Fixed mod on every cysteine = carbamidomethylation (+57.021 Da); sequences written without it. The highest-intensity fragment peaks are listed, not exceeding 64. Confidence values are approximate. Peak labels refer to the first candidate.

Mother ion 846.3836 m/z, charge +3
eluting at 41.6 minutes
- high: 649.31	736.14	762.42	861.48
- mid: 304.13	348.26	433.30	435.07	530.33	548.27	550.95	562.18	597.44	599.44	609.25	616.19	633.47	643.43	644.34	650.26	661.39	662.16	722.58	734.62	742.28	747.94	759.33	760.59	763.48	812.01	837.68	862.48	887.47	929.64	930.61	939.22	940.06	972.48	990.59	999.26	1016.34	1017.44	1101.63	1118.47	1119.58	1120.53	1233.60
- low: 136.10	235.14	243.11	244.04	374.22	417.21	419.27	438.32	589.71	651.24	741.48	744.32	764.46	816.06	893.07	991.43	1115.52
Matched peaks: 304.13 is y2+, 433.30 is y3+, 562.18 is y4+, 649.31 is y5+, 762.42 is y6+, 861.48 is y7+, 990.59 is y8+, 1118.47 is y9+, 1233.60 is y10+, 939.22 is y16++, 243.11 is b2+, 548.27 is b5+, 661.39 is b6+, 972.48 is y8-H2O+, 530.33 is b5-H2O+, 136.10 is imm Y, 650.26 is y5+ isotope, 763.48 is y6+ isotope, 862.48 is y7+ isotope, 991.43 is y8+ isotope, 1119.58 is y9+ isotope
Leading candidate: IEASM[Oxidation]IPNGPDYDQEVISEEER [0.99]
PTMs: oxidation on M5; Elemental formula: C106H165N27O43S; Share of listed intensity explained: 49%

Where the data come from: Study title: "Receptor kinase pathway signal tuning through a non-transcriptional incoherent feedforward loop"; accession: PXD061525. The sample material stems from Arabidopsis thaliana. Conditions of this sample: treatment: CLE45 peptide; material: roots; dose: 20 nM; time: 3 h treatment; extract: anti-GFP immunoprecipitate, gel lane 15-250 kDa. Digest: trypsin. Tandem mass spectra were obtained on Orbitrap Fusion. Fragment tolerance: 0.5 m/z.